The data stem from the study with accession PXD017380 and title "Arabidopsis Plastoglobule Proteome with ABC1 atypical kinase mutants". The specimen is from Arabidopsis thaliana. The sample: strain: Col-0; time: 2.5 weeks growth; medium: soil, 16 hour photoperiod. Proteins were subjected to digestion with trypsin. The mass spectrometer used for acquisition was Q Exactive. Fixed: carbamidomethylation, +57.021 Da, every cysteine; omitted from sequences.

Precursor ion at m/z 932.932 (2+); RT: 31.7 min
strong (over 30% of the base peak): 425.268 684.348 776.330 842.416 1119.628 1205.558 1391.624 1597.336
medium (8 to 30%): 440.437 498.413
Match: LSICGEESFGTGSDHIR (strong, 90%)
Modifications: only the fixed ones
Chemical formula: C77H121N23O29S
Share of listed intensity explained: 66%
Bonds covered: 6 of 16
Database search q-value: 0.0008
Precursor neutral mass: 1863.849 Da
Residues whose order the peaks leave open: L1-I3, G5-E6, E7-F9, G10-T11, G12-D14, H15-R17
Annotated peaks:
y3	425.268
y6	684.348
y14^2	776.330
y8	842.416
y11	1205.558
y13	1391.624